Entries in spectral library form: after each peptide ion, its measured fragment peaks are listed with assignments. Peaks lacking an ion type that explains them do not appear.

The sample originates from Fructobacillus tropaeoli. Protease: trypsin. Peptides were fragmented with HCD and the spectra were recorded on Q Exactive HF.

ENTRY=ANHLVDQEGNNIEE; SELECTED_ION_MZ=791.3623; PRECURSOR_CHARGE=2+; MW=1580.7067
peak_mz & Int. & label \\
72.08 & 79 & V immonium \\
84.05 & 127 & E-H2O immonium \\
86.10 & 1000 & L/I immonium \\
87.06 & 171 & N immonium \\
101.07 & 33 & Q immonium \\
102.06 & 128 & E immonium \\
110.07 & 89 & H immonium \\
130.05 & 58 & y1-H2O \\
148.06 & 123 & y1 \\
169.06 & 16 & b2-NH3 \\
172.07 & 68 & internal GN \\
186.09 & 30 & b2 \\
200.14 & 98 & internal NI-CO \\
215.14 & 68 & internal IE-CO \\
228.13 & 52 & internal NI \\
229.09 & 59 & internal NN \\
243.13 & 143 & internal IE \\
244.09 & 75 & internal DQ \\
251.15 & 30 & internal HL \\
252.11 & 17 & internal NH \\
259.09 & 783 & y2-H2O \\
277.10 & 150 & y2 \\
283.10 & 21 & internal EGN-H2O \\
286.11 & 99 & internal GNN \\
301.11 & 23 & internal EGN \\
305.14 & 52 & b3-H2O \\
306.12 & 32 & b3-NH3 \\
323.15 & 303 & b3 \\
342.18 & 29 & internal NNI \\
357.18 & 26 & internal NIE \\
373.14 & 29 & internal DQE \\
390.19 & 41 & y3 \\
399.20 & 37 & internal GNNI \\
408.23 & 61 & a4 \\
415.16 & 25 & internal EGNN \\
419.20 & 28 & b4-NH3 \\
436.23 & 274 & b4 \\
507.30 & 29 & a5 \\
518.28 & 29 & b5-NH3 \\
535.30 & 204 & b5 \\
588.25 & 21 & b11-NH3(2+) \\
596.77 & 35 & b11(2+) \\
650.32 & 86 & b6 \\
778.38 & 41 & b7 \\
//
Estimated confidence: firm, 99%